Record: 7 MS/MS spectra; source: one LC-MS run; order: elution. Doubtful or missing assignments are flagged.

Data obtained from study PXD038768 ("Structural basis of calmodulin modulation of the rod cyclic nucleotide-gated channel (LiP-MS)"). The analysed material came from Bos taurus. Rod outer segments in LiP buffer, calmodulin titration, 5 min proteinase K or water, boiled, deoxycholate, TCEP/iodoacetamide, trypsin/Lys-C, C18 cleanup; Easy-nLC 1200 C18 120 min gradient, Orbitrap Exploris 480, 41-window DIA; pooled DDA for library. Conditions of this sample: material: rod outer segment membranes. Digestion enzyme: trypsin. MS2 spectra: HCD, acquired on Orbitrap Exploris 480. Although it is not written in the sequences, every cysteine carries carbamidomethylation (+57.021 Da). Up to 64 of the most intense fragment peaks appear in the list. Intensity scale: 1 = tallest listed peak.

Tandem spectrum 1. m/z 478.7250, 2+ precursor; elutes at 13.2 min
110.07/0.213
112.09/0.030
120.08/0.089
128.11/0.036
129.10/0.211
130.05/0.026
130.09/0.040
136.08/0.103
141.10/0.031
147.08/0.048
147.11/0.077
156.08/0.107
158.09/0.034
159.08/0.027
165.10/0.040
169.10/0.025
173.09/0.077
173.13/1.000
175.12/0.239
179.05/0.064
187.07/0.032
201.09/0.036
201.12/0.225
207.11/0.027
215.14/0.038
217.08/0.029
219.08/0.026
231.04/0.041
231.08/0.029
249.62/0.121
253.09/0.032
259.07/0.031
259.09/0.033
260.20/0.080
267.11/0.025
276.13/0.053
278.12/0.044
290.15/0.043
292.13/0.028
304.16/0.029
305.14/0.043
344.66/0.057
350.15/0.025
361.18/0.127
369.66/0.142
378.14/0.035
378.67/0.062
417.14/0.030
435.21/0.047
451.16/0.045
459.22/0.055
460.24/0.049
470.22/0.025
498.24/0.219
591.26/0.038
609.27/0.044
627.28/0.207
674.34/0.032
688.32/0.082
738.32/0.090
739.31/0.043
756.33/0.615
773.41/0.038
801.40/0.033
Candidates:
1) SIEEHADR (prob. 0.99)
Formula: C38H61N13O16 | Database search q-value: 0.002
Identified fragments:
- 173.13: a2
- 756.33: y6
- 175.12: y1
- 201.12: b2
- 498.24: y4
- 110.07: Imm-H
- 627.28: y5
- 369.66: y6-H2O++
- 361.18: y3
- 249.62: y4++
- 738.32: y6-H2O
- 378.67: y6++
- 435.21: y7++
- 609.27: y5-H2O
- 290.15: y2
- 305.14: y5-H2O++
- 158.09: y1-NH3
- 259.09: int EE
- 187.07: int AD
- 112.09: Imm-R-NH3
- 159.08: int AD-CO
- 267.11: int EH

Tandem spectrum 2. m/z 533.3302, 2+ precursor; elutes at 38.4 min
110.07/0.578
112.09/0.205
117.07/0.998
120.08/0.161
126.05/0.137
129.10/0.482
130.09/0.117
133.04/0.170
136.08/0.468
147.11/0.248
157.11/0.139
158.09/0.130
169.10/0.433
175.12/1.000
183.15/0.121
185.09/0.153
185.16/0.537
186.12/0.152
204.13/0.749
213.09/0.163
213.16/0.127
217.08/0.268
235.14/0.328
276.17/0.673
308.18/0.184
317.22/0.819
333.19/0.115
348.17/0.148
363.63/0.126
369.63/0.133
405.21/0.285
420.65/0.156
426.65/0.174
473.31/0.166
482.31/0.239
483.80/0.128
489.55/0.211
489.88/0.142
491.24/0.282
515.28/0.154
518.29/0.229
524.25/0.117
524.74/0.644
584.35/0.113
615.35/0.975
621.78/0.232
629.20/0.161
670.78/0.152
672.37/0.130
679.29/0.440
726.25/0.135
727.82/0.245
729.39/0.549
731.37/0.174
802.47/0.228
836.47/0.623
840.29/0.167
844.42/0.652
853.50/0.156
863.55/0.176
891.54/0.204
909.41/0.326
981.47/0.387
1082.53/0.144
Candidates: none found

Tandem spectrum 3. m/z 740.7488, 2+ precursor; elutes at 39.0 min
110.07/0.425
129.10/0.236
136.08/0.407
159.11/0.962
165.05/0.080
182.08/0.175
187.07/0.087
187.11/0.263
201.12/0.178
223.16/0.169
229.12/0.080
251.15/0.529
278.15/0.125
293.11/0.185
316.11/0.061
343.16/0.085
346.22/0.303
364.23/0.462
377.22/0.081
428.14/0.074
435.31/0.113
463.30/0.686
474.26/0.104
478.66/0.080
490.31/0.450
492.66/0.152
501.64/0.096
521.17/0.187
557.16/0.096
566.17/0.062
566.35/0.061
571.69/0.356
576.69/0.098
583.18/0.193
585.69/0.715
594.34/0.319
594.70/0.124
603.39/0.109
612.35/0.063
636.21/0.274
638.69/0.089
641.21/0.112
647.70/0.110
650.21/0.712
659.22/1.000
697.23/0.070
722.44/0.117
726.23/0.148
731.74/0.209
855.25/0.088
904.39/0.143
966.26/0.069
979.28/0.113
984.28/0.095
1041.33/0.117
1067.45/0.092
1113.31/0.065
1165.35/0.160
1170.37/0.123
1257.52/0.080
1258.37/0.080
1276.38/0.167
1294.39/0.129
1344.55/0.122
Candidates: unknown

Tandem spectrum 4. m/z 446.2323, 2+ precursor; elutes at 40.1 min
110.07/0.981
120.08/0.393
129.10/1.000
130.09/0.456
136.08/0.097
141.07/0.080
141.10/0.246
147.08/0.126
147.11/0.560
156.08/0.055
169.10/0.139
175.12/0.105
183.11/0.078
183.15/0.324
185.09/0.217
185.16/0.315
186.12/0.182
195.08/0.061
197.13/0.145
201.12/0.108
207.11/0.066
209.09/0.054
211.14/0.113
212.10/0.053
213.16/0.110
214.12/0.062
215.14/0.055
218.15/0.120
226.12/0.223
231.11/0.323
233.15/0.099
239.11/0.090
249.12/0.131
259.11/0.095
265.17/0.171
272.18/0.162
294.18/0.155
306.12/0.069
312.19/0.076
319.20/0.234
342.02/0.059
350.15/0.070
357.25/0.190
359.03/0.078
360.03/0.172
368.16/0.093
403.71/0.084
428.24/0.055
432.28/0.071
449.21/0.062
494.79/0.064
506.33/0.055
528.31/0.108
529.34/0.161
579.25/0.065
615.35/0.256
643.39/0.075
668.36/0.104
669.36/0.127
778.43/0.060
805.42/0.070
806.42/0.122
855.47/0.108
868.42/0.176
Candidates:
1) EFSGNPIK (prob. 0.75)
Identified fragments:
- 129.10: y1-H2O
- 147.11: y1
- 130.09: y1-NH3
- 120.08: Imm-F
- 615.35: y6
- 357.25: y3
- 249.12: a2
- 528.31: y5
- 259.11: b2-H2O

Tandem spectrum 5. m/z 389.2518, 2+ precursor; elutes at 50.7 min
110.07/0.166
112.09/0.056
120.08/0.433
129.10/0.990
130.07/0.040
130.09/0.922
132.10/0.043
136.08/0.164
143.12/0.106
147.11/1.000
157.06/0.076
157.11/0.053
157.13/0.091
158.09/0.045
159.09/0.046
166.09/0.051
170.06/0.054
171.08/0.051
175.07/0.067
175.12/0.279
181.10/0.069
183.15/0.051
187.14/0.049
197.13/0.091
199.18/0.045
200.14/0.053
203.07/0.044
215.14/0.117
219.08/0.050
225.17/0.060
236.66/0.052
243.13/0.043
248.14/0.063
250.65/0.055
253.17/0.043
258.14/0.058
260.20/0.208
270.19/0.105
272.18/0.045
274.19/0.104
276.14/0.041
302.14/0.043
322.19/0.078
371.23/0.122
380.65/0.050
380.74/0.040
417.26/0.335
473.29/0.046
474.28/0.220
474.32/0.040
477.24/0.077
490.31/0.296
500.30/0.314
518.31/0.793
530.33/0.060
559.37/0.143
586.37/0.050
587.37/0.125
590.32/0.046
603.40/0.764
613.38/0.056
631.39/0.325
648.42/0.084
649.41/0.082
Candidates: no confident match

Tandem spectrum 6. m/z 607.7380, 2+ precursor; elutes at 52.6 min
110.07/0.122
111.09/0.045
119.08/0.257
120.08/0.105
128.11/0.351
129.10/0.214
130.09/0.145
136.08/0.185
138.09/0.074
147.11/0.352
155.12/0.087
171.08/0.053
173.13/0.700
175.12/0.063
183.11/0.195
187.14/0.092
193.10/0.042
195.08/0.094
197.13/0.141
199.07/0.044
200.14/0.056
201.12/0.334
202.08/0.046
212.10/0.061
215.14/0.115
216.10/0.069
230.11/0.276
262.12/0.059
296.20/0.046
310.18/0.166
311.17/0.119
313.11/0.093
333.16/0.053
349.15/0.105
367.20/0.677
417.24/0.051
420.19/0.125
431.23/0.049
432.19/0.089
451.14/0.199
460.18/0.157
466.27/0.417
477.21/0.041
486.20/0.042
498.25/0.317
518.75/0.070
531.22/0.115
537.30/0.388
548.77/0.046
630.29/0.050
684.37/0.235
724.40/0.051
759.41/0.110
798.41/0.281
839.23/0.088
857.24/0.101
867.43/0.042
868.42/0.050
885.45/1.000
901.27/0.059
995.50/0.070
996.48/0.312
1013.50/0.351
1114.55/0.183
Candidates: no reliable match
Several fragments fit a peptide of similar m/z: VTQSNFAVGYK, charge 2, m/z 607.31; its peaks: y1 147.11, b2 201.12, y2 310.18, y3 367.20, y4 466.27, y5 537.30, y6 684.37, y7 798.41, y8 885.45, y9 1013.50, y10 1114.55

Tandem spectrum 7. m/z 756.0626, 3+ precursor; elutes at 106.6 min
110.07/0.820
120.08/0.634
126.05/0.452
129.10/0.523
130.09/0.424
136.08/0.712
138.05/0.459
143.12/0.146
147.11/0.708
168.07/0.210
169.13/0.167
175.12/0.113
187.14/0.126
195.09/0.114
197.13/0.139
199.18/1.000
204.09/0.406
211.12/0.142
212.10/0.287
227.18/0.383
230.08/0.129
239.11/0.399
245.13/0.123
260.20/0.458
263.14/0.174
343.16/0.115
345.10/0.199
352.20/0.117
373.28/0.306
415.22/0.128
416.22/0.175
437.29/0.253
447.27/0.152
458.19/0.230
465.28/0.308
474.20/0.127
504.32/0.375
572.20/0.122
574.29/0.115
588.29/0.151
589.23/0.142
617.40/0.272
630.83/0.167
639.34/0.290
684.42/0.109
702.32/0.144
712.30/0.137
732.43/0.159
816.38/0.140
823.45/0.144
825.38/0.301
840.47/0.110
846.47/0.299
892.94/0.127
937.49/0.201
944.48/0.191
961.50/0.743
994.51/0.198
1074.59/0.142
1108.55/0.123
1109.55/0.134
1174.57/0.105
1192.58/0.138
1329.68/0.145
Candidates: unidentified